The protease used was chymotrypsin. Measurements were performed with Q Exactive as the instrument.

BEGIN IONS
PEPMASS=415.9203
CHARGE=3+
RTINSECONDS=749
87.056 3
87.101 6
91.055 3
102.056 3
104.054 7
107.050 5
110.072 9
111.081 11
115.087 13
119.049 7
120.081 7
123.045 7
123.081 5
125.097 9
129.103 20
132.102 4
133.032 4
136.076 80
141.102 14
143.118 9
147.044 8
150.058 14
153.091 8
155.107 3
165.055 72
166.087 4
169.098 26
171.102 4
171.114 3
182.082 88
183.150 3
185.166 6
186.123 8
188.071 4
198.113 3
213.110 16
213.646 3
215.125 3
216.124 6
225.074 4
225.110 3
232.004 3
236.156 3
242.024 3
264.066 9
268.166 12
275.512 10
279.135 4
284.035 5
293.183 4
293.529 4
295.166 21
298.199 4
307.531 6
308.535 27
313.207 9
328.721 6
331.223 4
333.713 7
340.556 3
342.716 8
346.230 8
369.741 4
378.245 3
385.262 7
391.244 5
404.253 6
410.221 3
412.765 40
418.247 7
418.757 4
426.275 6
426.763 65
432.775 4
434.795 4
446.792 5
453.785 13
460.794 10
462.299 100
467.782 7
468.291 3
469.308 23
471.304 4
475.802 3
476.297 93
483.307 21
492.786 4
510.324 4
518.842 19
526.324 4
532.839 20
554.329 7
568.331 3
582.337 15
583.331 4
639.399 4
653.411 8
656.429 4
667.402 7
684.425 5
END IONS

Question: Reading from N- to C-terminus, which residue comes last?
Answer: Y, tyrosine.

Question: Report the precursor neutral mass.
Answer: A neutral mass of 1244.739 Da follows from (m/z − 1.00728) × 3.

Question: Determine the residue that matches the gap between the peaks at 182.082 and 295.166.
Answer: Observed 113.084, residue mass 113.084, matched to leucine or isoleucine (L/I).

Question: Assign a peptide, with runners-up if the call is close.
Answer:
1. RRSGKVPAVLY (0.99)

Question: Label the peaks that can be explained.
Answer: {"476.297": "b9^2+", "182.082": "y1", "136.076": "Y immonium", "426.763": "b8^2+", "295.166": "y2", "532.839": "b10^2+", "268.166": "internal-VPA", "313.207": "b2", "342.716": "b6^2+", "667.402": "b6-17", "467.782": "b9-17^2+", "418.247": "b8-17^2+", "333.713": "b6-18^2+", "391.244": "b7^2+", "684.425": "b6", "293.183": "b5^2+", "656.429": "a6", "568.331": "b5-17"}

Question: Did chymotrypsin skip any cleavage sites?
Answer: After L10; 1 in total.

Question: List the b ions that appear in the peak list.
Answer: b2, b5, b6, b7, b8, b9 and b10.